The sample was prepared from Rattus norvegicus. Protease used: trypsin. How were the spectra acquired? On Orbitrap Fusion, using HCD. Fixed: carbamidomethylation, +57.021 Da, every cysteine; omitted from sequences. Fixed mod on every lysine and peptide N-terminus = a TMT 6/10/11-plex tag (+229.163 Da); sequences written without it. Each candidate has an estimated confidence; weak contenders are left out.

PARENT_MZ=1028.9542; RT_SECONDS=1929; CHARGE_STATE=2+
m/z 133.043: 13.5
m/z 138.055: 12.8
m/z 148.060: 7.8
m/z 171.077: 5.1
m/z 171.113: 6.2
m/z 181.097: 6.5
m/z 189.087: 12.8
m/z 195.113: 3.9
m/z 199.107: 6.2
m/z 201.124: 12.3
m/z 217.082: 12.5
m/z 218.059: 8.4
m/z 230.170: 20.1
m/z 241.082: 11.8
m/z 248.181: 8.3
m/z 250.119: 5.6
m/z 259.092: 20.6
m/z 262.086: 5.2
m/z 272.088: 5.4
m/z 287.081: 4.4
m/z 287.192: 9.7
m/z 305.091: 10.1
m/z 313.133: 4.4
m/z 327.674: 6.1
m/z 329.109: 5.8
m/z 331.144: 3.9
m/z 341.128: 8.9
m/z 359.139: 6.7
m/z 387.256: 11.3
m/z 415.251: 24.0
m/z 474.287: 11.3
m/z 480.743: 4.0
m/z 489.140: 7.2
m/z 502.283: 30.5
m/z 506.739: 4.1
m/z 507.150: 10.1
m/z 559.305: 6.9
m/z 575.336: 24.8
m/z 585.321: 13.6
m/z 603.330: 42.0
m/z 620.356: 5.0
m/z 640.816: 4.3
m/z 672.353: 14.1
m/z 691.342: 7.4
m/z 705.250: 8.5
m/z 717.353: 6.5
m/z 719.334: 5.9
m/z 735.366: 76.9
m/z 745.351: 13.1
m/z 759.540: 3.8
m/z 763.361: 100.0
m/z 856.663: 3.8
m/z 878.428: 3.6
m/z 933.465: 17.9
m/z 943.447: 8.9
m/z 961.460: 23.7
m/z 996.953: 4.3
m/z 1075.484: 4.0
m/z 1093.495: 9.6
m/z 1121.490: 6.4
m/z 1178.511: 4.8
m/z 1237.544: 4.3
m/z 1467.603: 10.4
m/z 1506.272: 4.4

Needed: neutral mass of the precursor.
2055.894 Da. Working: subtract the proton mass 1.00728 from the m/z, then multiply by 2.

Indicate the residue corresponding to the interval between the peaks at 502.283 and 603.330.
The residue matching the gap of 101.047 is threonine (T), residue mass 101.048.

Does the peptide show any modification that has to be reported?
No reportable modification.

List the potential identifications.
GQSTCPTCGSSDLLSEE - 99%

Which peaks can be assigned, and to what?
* 148.060 = y1
* 287.192 = b1
* 415.251 = b2
* 502.283 = b3
* 603.330 = b4
* 763.361 = b5
* 961.460 = b7
* 1121.490 = b8
* 1178.511 = b9
* 1467.603 = b12
* 259.092 = y2-H2O
* 585.321 = b4-H2O
* 745.351 = b5-H2O
* 943.447 = b7-H2O
* 387.256 = a2
* 474.287 = a3
* 575.336 = a4
* 735.366 = a5
* 933.465 = a7
* 1093.495 = a8
* 171.077 = internal ST-H2O
* 171.113 = internal PT-CO
* 181.097 = internal PT-H2O
* 189.087 = internal ST
* 199.107 = internal PT
* 201.124 = internal LS
* 217.082 = internal SE
* 218.059 = internal CG
* 262.086 = internal TC
* 287.081 = internal CGS-H2O
* 305.091 = internal CGS
* 341.128 = internal TCP-H2O
* 359.139 = internal TCP
* 133.043 = immonium C(cam)
* 230.170 = tag ion

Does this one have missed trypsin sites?
Missed sites: 0.

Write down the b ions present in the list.
b1, b2, b3, b4, b5, b7, b8, b9 and b12.

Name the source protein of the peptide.
E3 ubiquitin-protein ligase TTC3 (Ttc3, D3ZSP7), residues 1984 to 2000.

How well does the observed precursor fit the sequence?
+0.5 ppm, based on a calculated m/z of 1028.9537.